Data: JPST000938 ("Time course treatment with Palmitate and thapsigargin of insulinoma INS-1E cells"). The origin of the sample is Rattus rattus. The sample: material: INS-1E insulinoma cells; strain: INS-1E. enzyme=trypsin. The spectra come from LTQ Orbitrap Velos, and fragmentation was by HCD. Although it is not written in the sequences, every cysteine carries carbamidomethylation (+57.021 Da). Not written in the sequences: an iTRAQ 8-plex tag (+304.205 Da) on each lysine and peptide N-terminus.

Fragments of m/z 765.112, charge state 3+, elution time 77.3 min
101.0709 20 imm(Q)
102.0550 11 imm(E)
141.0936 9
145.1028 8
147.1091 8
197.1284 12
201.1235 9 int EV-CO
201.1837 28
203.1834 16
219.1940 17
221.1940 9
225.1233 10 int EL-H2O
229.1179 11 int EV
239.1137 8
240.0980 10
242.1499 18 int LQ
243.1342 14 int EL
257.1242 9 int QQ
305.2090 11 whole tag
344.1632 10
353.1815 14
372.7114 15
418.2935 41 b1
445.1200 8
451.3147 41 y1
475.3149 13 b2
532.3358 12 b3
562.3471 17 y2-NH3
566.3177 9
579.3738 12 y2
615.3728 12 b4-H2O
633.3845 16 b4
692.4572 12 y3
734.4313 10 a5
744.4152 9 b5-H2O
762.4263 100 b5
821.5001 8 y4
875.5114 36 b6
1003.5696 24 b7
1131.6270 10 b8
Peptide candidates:
1) LGGTELQQLEVELQK - firm
Chemical formula: C87[13C]14H173N25[15N]2O32
Monoisotopic mass: 2292.3150 Da
Explained intensity: 73%
Bond coverage: 12 of 14
Observed mass: 2292.314 Da